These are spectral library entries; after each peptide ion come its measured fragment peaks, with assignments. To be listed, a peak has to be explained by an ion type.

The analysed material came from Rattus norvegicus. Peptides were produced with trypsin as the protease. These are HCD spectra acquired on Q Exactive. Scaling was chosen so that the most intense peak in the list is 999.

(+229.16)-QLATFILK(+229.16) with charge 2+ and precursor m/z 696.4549
120.081 : 70 (F immonium)
230.170 : 999 (tag ion)
330.234 : 127 (a(1)+)
358.228 : 495 (b(1)+)
376.276 : 567 (y(1)+)
471.312 : 260 (b(2)+)
489.361 : 264 (y(2)+)
542.347 : 122 (b(3)+)
643.397 : 252 (b(4)+)
772.452 : 101 (b(5)-H2O+)
790.464 : 408 (b(5)+)
921.601 : 293 (y(6)+)
Confidence: 99%

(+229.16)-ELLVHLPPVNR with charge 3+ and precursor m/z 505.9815
110.072 : 999 (H immonium)
158.092 : 33 (y(1)-NH3+)
175.119 : 368 (y(1)+)
230.170 : 102 (tag ion)
291.671 : 40 (y(5)++)
359.212 : 80 (b(1)+)
408.225 : 36 (y(7)-NH3++)
411.258 : 26 (b(5)++)
472.297 : 151 (b(2)+)
485.283 : 146 (y(4)+)
557.383 : 32 (a(3)+)
565.308 : 27 (y(5)-NH3+)
582.336 : 468 (y(5)+)
585.380 : 375 (b(3)+)
684.448 : 409 (b(4)+)
695.418 : 30 (y(6)+)
821.507 : 30 (b(5)+)
Confidence: 98%

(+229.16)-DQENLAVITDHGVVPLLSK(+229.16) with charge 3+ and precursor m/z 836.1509
110.071 : 397 (H immonium)
195.088 : 48 (int(HG))
211.144 : 35 (int(PL))
225.097 : 46 (int(DH-CO))
230.170 : 388 (tag ion)
253.093 : 52 (int(DH))
294.156 : 54 (int(HGV))
310.114 : 68 (int(DHG))
376.275 : 239 (y(1)+)
393.224 : 51 (int(HGVV))
463.308 : 305 (y(2)+)
576.390 : 326 (y(3)+)
602.296 : 46 (b(3)+)
689.477 : 57 (y(4)+)
716.342 : 278 (b(4)+)
761.888 : 303 (b(12)++)
762.389 : 412 (b(12)++ M+1)
786.527 : 999 (y(5)+)
829.427 : 250 (b(5)+)
885.597 : 221 (y(6)+)
900.458 : 718 (b(6)+)
984.670 : 72 (y(7)+)
999.529 : 376 (b(7)+)
1041.680 : 85 (y(8)+)
1112.612 : 218 (b(8)+)
1328.688 : 275 (b(10)+)
1774.062 : 51 (y(15)-NH3+)
Confidence: 99%

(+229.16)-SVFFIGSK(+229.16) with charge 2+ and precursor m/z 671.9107
120.080 : 118 (F immonium)
230.170 : 999 (tag ion)
289.208 : 92 (a(1)+)
317.202 : 656 (b(1)+)
376.275 : 265 (y(1)+)
388.275 : 251 (a(2)+)
416.270 : 632 (b(2)+)
463.306 : 78 (y(2)+)
520.327 : 728 (y(3)+)
563.339 : 611 (b(3)+)
633.414 : 609 (y(4)+)
682.410 : 133 (a(4)+)
710.407 : 823 (b(4)+)
780.481 : 479 (y(5)+)
795.494 : 104 (a(5)+)
823.492 : 288 (b(5)+)
880.511 : 239 (b(6)+)
927.546 : 619 (y(6)+)
1026.619 : 132 (y(7)+)
Confidence: 99%

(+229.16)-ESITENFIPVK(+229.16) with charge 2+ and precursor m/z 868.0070
120.081 : 67 (F immonium)
230.170 : 999 (tag ion)
376.274 : 598 (y(1)+)
446.244 : 348 (b(2)+)
531.333 : 97 (a(3)+)
559.326 : 108 (b(3)+)
572.396 : 950 (y(3)+)
903.463 : 389 (b(6)+)
1022.531 : 128 (a(7)+)
1050.529 : 181 (b(7)+)
1163.612 : 111 (b(8)+)
1164.613 : 112 (b(8)+ M+1)
Confidence: 99%

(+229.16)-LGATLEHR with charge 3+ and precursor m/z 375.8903
102.055 : 64 (E immonium)
110.071 : 290 (H immonium)
112.087 : 19 (R-NH3 immonium)
156.592 : 72 (y(2)++)
158.092 : 103 (y(1)-NH3+)
175.119 : 593 (y(1)+)
212.108 : 45 (y(3)-H2O++)
230.170 : 815 (tag ion)
249.098 : 196 (int(EH-H2O))
267.108 : 111 (int(EH))
294.166 : 62 (y(2)-H2O+)
295.151 : 105 (y(2)-NH3+)
312.177 : 648 (y(2)+)
315.259 : 255 (a(1)+)
343.254 : 370 (b(1)+)
372.280 : 77 (a(2)+)
380.192 : 24 (int(LEH))
400.275 : 999 (b(2)+)
423.209 : 161 (y(3)-H2O+)
424.191 : 23 (y(3)-NH3+)
441.220 : 364 (y(3)+)
443.317 : 481 (a(3)+)
471.312 : 740 (b(3)+)
544.364 : 149 (a(4)+)
554.302 : 169 (y(4)+)
554.349 : 169 (b(4)-H2O+)
572.359 : 212 (b(4)+)
655.351 : 26 (y(5)+)
Confidence: 99%